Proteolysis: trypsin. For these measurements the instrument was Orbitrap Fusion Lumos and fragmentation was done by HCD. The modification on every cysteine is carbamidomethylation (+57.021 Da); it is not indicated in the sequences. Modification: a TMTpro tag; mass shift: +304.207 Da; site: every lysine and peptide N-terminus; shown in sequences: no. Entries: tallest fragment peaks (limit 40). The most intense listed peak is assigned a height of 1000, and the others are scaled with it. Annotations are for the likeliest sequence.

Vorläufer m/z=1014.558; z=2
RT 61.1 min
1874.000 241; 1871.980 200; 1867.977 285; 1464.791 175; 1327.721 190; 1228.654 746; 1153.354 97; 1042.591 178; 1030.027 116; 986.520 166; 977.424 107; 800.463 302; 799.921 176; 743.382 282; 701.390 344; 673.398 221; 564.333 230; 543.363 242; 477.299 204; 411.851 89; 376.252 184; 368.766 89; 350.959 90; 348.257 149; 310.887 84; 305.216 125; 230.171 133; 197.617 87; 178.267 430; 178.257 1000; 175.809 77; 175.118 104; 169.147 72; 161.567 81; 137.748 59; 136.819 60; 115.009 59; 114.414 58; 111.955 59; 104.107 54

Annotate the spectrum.
175.118 -> y1; 543.363 -> y5; 1042.591 -> y9; 1327.721 -> y12; 1464.791 -> y13; 376.252 -> b1; 477.299 -> b2; 564.333 -> b3; 701.390 -> b4; 800.463 -> b5; 986.520 -> b7; 1228.654 -> b9; 743.382 -> b11++; 799.921 -> b12++; 348.257 -> a1; 673.398 -> a4; 305.216 -> intact tag

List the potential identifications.
ATSHVGEIEQELALAR (99%)